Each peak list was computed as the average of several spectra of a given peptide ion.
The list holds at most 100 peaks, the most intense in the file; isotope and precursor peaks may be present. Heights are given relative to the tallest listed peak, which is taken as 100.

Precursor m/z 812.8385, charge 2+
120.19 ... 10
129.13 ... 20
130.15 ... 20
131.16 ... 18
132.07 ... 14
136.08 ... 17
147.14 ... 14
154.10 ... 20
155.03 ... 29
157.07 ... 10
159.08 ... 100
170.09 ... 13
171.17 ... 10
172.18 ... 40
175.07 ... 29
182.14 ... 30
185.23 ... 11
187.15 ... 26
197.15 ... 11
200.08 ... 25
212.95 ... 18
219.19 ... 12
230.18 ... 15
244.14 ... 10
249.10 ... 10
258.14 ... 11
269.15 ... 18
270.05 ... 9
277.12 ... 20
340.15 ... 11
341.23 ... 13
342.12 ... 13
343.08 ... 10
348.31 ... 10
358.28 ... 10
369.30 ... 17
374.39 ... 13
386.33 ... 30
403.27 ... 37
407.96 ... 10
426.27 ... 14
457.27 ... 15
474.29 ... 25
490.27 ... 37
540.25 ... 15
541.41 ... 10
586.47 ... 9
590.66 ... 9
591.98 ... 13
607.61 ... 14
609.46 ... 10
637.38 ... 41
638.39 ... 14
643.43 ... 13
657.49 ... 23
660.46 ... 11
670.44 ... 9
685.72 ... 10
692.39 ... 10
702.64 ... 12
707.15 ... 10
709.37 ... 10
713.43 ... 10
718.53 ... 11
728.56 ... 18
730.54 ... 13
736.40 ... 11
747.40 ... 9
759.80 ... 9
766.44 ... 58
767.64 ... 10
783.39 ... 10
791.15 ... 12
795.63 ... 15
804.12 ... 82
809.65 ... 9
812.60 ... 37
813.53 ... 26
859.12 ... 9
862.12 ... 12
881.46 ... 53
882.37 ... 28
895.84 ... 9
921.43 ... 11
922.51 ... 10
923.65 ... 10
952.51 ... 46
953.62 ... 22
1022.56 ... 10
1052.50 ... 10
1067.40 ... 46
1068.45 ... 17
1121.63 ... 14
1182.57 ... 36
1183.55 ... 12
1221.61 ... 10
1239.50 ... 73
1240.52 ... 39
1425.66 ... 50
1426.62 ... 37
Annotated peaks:
175.07 → y1+
403.27 → y3+
490.27 → y4+
637.38 → y5+
766.44 → y6+
881.46 → y7+
952.51 → y8+
1067.40 → y9+
1182.57 → y10+
591.98 → y10++
1239.50 → y11+
1425.66 → y12+
713.43 → y12++
200.08 → b2+
386.33 → b3+
182.14 → b2-H2O+
369.30 → b3-NH3+
426.27 → b4-NH3+
540.25 → b5-H2O+
172.18 → a2+
358.28 → a3+
804.12 → precursor-H2O++
120.19 → imm. F
159.08 → imm. W
638.39 → y5+ 13C
882.37 → y7+ 13C
953.62 → y8+ 13C
1068.45 → y9+ 13C
1183.55 → y10+ 13C
1240.52 → y11+ 13C
1426.62 → y12+ 13C
Putative peptide: QAWGDDADEFSPMR
Certainty: 99%
Mods: none
Chemical formula: C69H97N19O25S
Calculated mass: 1623.6624 Da
Intensity explained: 54%
Backbone bonds with an ion: 11 of 13

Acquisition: The biological material was derived from Zea mays. The fragmentation method was HCD. MS2 resolution: low (0.5 m/z tolerance).